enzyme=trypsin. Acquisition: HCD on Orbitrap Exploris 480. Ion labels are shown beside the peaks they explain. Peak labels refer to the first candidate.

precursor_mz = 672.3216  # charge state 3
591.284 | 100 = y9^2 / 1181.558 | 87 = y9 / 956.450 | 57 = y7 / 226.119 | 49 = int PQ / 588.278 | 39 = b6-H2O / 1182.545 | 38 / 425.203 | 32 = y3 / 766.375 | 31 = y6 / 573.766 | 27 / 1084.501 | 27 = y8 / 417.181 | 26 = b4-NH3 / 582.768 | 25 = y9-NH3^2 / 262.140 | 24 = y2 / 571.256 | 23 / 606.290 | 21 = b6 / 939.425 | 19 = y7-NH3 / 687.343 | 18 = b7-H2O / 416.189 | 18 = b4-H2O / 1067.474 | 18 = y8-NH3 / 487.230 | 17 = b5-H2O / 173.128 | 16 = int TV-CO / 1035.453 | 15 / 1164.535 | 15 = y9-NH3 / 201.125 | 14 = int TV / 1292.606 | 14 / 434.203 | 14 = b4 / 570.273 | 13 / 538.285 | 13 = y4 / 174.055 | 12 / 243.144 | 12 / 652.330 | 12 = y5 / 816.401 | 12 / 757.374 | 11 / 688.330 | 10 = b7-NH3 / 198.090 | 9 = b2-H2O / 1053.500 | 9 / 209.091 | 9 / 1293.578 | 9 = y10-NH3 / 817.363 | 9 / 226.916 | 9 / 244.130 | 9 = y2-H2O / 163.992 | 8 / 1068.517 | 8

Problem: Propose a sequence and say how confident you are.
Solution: QSFAATVEPQW[Trp->Kynurenin]NNLYDK
Confidence: fairly high

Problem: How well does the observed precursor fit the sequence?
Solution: That is an error of -0.1 ppm, since the calculated m/z is 672.3217.

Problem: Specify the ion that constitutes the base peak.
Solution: It is y9^2 at m/z 591.284: the last 9 residues (PQWNNLYDK), charge 2+.